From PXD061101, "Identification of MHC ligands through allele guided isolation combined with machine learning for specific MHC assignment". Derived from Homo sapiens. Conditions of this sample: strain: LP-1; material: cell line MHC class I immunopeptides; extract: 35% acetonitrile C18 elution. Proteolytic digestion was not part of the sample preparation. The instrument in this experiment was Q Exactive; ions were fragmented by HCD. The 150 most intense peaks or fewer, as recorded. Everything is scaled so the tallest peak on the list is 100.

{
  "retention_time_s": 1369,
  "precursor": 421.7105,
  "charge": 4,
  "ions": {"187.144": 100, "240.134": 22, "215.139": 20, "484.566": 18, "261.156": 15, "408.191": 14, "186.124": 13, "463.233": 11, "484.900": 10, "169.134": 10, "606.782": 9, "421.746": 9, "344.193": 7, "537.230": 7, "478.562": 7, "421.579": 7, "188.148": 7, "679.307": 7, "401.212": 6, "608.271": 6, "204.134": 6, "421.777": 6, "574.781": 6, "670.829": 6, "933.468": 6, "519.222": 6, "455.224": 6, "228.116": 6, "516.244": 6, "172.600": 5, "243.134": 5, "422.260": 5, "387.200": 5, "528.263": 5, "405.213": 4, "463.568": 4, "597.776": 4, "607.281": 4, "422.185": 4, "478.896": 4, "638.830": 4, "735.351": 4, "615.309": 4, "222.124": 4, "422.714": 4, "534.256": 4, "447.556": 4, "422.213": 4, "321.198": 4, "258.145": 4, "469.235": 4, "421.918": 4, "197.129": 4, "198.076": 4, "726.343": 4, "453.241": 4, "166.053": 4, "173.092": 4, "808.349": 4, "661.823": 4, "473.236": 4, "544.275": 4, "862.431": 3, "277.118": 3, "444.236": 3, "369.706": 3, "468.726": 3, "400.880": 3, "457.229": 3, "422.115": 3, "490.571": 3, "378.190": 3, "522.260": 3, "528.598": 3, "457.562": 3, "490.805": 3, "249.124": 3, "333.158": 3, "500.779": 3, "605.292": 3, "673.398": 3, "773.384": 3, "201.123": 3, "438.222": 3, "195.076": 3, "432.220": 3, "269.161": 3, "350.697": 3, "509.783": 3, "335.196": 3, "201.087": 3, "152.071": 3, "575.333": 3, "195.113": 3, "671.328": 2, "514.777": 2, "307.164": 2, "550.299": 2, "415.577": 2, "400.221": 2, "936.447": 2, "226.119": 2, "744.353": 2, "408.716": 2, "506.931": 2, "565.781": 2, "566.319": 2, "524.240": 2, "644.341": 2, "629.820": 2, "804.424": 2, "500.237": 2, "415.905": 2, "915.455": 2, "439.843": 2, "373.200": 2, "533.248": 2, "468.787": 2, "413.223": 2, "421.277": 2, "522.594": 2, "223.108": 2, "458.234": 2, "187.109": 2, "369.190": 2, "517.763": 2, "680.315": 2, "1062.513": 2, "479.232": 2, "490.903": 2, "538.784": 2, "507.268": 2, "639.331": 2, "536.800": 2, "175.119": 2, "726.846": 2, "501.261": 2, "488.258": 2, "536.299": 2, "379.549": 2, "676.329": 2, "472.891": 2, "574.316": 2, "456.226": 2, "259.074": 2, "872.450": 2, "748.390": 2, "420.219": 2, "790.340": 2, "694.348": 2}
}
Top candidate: TIEKFEKEAAEM(+15.99)GKG - secure, 99%
Mods: oxidation on M12
Precursor neutral mass: 1682.813 Da
Residues the ladder does not order: K14-G15
Labelled peaks:
173.092 → EA-CO internal
186.124 → y2-H2O
187.109 → y2-NH3
187.144 → a2
188.148 → a2 M+1
197.129 → b2-H2O
201.087 → EA internal
204.134 → y2
215.139 → b2
240.134 → EK-H2O internal
243.134 → IE internal
249.124 → FE-CO internal
258.145 → EK internal
261.156 → y3
277.118 → FE internal
333.158 → M(+15.99)GK internal
344.193 → y4-CH4SO
387.200 → EKF-H2O internal
400.221 → KEAA internal
405.213 → EKF internal
408.191 → y4
447.556 → y12^3
468.726 → y9^2
473.236 → y5-CH4SO
490.571 → y13^3
490.903 → y13^3 M+1
519.222 → y5-H2O
524.240 → y10-H2O^2
528.263 → y14^3
528.598 → y14^3 M+1
533.248 → y10^2
534.256 → EKFE internal
537.230 → y5
538.784 → b9^2
544.275 → y6-CH4SO
574.781 → y11-CH4SO^2
597.776 → y11-H2O^2
606.782 → y11^2
607.281 → y11^2 M+1
608.271 → y6
615.309 → y7-CH4SO
629.820 → b11-H2O^2
638.830 → b11^2
639.331 → b11^2 M+1
661.823 → y12-H2O^2
670.829 → y12^2
671.328 → y12^2 M+1
679.307 → y7
680.315 → y7 M+1
726.343 → y13-H2O^2
726.846 → y13-H2O^2 M+1
735.351 → y13^2
744.353 → y8-CH4SO
748.390 → b6
790.340 → y8-H2O
808.349 → y8
872.450 → y9-CH4SO
936.447 → y9